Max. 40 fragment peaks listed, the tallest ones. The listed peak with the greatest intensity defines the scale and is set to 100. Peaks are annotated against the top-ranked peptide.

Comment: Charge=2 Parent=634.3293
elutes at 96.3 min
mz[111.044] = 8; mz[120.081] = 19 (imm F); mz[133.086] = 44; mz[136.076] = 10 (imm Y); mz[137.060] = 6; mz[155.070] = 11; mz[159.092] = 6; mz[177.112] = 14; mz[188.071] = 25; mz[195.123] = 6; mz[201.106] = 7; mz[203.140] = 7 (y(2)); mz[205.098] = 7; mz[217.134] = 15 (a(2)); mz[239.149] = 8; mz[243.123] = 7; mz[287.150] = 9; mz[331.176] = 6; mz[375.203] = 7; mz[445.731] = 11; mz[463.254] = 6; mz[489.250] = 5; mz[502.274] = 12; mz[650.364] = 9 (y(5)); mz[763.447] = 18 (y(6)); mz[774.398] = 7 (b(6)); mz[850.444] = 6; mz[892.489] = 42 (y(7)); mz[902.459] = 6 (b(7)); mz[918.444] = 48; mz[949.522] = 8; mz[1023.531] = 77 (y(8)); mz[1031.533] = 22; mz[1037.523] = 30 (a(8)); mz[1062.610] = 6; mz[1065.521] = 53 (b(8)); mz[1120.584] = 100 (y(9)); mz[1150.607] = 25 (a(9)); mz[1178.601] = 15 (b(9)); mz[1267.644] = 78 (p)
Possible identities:
1) FPMEIRQYLA [0.99]
Modified residues: none
Elemental formula: C59H90N14O15S
From protein: Signal transducer and activator of transcription 1-alpha/beta (STAT1, P42224)
Taxon: Homo sapiens
Precursor neutral mass: 1266.644 Da

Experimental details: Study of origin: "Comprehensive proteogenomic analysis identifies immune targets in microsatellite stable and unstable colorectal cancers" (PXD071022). Species sampled: Homo sapiens. Sample details: material: primary tumor tissue (colon); clinical group: colorectal adenocarcinoma; extract: HLA class I peptides (W6/32 immunoprecipitation). No enzymatic digestion preceded the measurement of these peptides. Measured on Orbitrap Ascend.